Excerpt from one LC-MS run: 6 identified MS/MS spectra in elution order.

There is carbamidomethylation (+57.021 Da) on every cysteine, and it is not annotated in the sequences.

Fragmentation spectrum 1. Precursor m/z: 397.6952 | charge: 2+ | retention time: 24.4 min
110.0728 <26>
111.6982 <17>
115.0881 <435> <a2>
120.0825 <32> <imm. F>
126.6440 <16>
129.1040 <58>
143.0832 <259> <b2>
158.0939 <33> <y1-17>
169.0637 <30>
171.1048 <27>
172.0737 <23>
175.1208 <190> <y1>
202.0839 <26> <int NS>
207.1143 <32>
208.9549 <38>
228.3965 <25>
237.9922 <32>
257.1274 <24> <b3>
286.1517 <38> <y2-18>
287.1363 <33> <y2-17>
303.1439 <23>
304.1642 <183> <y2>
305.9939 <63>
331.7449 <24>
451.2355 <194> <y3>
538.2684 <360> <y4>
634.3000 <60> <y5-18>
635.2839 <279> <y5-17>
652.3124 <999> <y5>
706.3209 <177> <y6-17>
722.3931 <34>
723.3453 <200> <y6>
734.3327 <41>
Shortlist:
1) AANSFER (confidence 0.99)
Formula: C33H51N11O12
Neutral mass: 793.376 Da
Order taken from the database: none

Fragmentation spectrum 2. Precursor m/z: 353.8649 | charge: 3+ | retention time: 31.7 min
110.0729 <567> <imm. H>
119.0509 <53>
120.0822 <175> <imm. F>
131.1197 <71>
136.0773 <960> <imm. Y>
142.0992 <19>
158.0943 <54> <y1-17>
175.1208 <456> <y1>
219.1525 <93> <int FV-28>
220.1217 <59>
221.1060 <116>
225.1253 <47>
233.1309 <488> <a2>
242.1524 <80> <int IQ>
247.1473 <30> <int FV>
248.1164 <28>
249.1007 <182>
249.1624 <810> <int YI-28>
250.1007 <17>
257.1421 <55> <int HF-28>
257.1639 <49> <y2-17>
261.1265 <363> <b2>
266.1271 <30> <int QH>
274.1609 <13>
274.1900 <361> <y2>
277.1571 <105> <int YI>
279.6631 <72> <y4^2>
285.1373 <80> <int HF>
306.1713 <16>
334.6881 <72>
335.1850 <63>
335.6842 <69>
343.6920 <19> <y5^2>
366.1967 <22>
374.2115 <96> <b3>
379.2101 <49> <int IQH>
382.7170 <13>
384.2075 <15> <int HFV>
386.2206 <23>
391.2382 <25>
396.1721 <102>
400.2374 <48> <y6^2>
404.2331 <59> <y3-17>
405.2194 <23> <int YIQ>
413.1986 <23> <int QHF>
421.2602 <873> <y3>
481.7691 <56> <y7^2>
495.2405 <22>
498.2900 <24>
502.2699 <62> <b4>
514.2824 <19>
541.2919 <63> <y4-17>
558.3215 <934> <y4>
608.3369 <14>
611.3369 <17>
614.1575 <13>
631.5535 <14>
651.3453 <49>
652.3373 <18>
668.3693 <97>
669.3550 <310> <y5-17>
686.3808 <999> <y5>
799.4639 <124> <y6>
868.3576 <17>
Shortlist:
1) PYIQHFVR (confidence 0.99)
Formula: C51H74N14O11
Neutral mass: 1058.573 Da
Order taken from the database: none

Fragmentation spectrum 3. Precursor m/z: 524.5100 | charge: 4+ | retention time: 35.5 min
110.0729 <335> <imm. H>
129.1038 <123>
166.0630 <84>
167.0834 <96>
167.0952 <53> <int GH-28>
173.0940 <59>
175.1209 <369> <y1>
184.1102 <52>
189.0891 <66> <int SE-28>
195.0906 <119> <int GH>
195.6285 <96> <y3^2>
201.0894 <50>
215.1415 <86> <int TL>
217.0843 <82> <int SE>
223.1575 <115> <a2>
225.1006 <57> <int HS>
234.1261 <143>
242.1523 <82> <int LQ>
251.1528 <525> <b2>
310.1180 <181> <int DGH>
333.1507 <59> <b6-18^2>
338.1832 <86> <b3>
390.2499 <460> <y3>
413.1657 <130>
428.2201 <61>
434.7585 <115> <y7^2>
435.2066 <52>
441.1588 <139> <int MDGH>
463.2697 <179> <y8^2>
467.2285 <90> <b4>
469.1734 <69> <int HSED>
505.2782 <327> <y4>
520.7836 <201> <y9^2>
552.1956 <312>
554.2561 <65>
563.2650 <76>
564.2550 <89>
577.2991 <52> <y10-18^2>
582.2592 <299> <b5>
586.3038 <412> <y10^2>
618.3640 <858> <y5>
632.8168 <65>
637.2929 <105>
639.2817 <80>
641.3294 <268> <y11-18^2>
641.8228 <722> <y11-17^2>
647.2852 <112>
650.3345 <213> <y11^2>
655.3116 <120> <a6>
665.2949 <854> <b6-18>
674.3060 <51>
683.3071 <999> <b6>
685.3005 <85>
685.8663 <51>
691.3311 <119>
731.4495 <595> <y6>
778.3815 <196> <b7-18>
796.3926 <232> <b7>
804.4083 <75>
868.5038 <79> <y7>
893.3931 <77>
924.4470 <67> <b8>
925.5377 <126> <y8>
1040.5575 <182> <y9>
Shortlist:
1) LHSEDTLQMDGHILDSKR (confidence 0.90)
Formula: C87H143N27O31S
Neutral mass: 2094.011 Da
Order taken from the database: L1-H2, S16-K17

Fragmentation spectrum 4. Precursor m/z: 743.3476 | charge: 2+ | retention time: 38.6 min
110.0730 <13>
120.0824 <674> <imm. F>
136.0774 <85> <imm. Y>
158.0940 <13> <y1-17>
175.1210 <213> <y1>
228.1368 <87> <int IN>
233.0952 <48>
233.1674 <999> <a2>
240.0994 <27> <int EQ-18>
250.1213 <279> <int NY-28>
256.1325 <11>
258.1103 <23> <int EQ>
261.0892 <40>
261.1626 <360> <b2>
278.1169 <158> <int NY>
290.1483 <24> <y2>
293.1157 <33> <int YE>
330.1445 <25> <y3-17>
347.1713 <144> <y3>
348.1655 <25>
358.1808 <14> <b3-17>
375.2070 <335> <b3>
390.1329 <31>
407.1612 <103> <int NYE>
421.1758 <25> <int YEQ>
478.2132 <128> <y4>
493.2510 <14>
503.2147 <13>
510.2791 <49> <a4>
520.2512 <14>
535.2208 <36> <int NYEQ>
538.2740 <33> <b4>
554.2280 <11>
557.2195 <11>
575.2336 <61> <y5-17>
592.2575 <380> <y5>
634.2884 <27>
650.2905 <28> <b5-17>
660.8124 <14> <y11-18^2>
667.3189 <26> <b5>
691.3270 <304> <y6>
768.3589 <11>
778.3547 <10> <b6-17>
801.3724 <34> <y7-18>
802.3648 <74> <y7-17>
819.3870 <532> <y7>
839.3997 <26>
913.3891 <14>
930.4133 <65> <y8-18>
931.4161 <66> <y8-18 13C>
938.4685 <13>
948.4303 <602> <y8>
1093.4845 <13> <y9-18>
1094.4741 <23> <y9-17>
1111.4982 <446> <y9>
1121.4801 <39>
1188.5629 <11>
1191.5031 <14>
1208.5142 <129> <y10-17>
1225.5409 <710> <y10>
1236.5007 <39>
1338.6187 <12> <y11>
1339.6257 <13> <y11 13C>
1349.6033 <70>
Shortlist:
1) FINYEQVNMGDR (confidence 0.99)
Formula: C64H96N18O21S
Neutral mass: 1484.681 Da
Order taken from the database: none

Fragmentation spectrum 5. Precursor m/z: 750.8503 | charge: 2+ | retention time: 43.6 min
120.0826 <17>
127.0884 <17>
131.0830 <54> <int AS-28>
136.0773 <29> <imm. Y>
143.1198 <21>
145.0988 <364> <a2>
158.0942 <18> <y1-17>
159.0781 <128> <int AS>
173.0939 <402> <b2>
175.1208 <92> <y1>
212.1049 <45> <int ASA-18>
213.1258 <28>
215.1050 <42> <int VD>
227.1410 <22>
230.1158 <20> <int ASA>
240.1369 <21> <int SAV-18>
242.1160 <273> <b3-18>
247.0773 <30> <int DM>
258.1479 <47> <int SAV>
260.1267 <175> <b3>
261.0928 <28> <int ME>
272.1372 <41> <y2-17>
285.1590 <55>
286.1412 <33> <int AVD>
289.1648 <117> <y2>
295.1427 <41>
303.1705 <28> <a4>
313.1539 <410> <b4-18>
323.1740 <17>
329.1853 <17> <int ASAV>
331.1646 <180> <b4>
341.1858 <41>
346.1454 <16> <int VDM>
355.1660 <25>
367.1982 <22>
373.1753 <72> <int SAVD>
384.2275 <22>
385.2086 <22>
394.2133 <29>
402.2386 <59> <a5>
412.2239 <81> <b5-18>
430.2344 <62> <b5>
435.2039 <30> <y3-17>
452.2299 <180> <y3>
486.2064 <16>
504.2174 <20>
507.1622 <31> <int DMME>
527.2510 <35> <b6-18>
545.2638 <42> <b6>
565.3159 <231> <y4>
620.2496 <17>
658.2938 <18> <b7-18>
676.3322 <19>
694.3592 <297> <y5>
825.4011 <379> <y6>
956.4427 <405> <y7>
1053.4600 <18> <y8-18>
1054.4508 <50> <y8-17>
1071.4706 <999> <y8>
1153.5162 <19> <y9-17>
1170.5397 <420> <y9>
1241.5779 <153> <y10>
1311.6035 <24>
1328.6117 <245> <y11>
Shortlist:
1) TASAVDMMELYNR (confidence 0.99)
Formula: C62H101N17O22S2
Neutral mass: 1499.686 Da
Order taken from the database: T1-A2

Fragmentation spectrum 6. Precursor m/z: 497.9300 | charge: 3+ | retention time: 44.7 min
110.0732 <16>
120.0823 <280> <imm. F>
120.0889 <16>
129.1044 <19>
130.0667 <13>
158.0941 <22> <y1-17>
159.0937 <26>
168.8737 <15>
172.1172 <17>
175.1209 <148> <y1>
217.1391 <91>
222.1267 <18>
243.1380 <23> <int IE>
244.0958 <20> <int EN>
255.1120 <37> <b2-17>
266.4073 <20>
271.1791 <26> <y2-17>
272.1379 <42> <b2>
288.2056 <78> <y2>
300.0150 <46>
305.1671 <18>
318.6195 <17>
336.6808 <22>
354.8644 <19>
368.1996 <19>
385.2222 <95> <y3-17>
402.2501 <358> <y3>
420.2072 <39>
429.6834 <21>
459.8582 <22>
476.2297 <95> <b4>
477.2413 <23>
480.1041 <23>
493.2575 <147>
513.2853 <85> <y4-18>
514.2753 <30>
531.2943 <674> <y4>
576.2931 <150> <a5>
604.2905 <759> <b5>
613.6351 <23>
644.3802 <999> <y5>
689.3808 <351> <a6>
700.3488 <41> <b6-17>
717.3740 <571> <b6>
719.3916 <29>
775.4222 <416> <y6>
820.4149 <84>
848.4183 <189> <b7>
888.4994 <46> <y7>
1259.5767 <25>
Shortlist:
1) DRFGQIMIENLR (confidence 0.90)
Formula: C64H106N20O19S
Neutral mass: 1490.768 Da
Order taken from the database: D1-R2, F3-G4

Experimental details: The biological source of the sample is Homo sapiens. Fragmentation used: HCD.